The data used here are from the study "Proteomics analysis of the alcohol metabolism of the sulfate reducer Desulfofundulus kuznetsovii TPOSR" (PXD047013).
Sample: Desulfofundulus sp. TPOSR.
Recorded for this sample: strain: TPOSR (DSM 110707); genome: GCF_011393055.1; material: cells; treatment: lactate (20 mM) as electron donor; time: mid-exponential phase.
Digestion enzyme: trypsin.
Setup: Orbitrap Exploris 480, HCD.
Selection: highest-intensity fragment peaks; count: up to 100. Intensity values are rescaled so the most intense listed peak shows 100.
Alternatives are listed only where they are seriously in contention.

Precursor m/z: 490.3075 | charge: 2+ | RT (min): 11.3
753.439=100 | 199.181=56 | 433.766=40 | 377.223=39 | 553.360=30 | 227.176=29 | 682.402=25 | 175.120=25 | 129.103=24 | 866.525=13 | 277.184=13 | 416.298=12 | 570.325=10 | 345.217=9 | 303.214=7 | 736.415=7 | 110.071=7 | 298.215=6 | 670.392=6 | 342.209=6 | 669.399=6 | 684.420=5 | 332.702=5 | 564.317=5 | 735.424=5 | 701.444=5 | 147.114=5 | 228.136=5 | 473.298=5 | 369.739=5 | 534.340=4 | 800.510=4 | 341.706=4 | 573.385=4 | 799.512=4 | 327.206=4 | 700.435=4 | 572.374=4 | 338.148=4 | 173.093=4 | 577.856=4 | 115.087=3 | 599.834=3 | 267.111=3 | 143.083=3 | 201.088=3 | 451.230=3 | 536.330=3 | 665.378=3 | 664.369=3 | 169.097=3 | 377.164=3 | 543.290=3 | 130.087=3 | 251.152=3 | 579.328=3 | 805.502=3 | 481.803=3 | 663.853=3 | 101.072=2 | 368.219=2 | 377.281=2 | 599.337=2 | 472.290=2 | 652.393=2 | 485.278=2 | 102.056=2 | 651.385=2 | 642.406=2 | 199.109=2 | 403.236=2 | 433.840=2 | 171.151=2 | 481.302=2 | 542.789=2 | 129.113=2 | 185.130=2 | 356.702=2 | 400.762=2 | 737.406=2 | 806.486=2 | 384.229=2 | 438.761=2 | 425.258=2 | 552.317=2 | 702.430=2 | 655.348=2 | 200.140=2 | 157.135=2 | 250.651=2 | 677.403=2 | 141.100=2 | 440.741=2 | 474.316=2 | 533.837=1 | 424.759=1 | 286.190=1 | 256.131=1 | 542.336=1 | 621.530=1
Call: LLAEHLKR
Certainty: more likely than not
Runners-up: LLEAHLKR (less likely)
The order of two neighbouring residues is in doubt.
Fragment ions (best match): y1 = 175.12 | y2 = 303.21 | y3 = 416.30 | y4 = 553.36 | y4²⁺ = 277.18 | y5 = 682.40 | y5²⁺ = 341.71 | y6 = 753.44 | y6²⁺ = 377.22 | y7 = 866.53 | y7²⁺ = 433.77 | b2 = 227.18 | b3 = 298.22 | b5 = 564.32 | b6 = 677.40 | b7 = 805.50 | y2-NH3 = 286.19 | y4-NH3 = 536.33 | y5-NH3 = 665.38 | y5-H2O²⁺ = 332.70 | y6-H2O = 735.42 | y6-NH3 = 736.42 | y6-H2O²⁺ = 368.22 | y7-H2O²⁺ = 424.76 | a2 = 199.18 | p-H2O²⁺ = 481.30 | int LA-CO = 157.14 | int AE-CO = 173.09 | int LA = 185.13 | int AE = 201.09 | int HL = 251.15 | int EH = 267.11 | int AEH = 338.15 | int LAEH = 451.23 | Imm-E = 102.06 | Imm-H = 110.07 | Imm-R = 129.11